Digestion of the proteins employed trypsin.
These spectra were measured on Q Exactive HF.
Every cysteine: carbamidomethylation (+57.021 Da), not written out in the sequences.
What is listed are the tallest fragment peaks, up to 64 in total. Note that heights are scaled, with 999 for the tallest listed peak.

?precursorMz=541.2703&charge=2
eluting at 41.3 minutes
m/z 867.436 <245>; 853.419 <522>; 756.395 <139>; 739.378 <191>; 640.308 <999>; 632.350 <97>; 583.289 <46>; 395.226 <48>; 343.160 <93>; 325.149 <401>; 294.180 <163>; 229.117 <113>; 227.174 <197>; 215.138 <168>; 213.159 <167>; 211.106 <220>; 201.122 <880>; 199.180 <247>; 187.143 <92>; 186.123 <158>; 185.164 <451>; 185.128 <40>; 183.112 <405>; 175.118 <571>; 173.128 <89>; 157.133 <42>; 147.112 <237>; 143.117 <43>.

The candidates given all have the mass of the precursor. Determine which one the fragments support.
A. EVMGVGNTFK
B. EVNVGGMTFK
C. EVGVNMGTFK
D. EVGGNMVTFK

Answer: B, EVNVGGMTFK. For the b and y ions, the match counts are 5 for A, 9 for B, 6 for C and 7 for D.

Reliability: 99%
Identified fragments: y(1) 147.112, y(2) 294.180, y(3) 395.226, y(5) 583.289, y(6) 640.308, y(7) 739.378, y(8) 853.419, b(2) 229.117, b(3) 343.160, b(2)-H2O 211.106, b(3)-H2O 325.149, a(2) 201.122